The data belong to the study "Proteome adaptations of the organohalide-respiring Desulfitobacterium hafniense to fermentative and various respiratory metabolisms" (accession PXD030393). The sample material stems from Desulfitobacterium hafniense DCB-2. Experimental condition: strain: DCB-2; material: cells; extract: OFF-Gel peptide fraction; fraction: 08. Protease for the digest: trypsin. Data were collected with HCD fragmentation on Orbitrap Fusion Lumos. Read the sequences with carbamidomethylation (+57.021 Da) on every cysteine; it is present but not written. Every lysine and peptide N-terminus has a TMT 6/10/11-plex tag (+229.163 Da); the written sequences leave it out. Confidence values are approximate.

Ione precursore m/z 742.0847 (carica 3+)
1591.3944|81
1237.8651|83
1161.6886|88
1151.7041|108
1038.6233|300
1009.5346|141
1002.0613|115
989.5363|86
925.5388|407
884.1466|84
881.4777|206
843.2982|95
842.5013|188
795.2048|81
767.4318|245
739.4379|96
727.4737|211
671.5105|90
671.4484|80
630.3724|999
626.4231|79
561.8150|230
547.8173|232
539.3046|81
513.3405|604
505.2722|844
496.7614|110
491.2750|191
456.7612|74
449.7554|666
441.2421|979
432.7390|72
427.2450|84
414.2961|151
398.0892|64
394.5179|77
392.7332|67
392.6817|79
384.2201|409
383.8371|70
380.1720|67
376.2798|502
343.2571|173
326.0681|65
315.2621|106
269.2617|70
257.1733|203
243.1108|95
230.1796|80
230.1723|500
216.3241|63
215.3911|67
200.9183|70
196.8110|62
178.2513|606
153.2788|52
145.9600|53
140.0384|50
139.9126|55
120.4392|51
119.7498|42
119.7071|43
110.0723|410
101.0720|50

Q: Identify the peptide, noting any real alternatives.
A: IATDHNQIIM(+15.99)DTLHK [0.99]

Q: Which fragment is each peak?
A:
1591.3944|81 [?]
1237.8651|83 [?]
1161.6886|88 [?]
1151.7041|108 [y8-CH4SO]
1038.6233|300 [y7-CH4SO]
1009.5346|141 [b7]
1002.0613|115 [?]
989.5363|86 [y6]
925.5388|407 [y6-CH4SO]
884.1466|84 [?]
881.4777|206 [b6]
843.2982|95 [?]
842.5013|188 [y5]
795.2048|81 [?]
767.4318|245 [b5]
739.4379|96 [a5]
727.4737|211 [y4]
671.5105|90 [?]
671.4484|80 [?]
630.3724|999 [b4]
626.4231|79 [y3]
561.8150|230 [b8^2+]
547.8173|232 [?]
539.3046|81 [?]
513.3405|604 [y2]
505.2722|844 [b7^2+]
496.7614|110 [b7-NH3^2+]
491.2750|191 [?]
456.7612|74 [?]
449.7554|666 [?]
441.2421|979 [b6^2+]
432.7390|72 [?]
427.2450|84 [?]
414.2961|151 [b2]
398.0892|64 [?]
394.5179|77 [?]
392.7332|67 [?]
392.6817|79 [?]
384.2201|409 [b5^2+]
383.8371|70 [?]
380.1720|67 [int. HNQ]
376.2798|502 [y1]
343.2571|173 [b1]
326.0681|65 [?]
315.2621|106 [a1]
269.2617|70 [?]
257.1733|203 [y2^2+]
243.1108|95 [int. NQ]
230.1796|80 [?]
230.1723|500 [cleaved tag]
216.3241|63 [?]
215.3911|67 [?]
200.9183|70 [?]
196.8110|62 [?]
178.2513|606 [?]
153.2788|52 [?]
145.9600|53 [?]
140.0384|50 [?]
139.9126|55 [?]
120.4392|51 [?]
119.7498|42 [?]
119.7071|43 [?]
110.0723|410 [H immonium]
101.0720|50 [Q immonium]

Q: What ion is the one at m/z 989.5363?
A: It is y6 at m/z 989.5363: the last 6 residues (MDTLHK), charge 1+.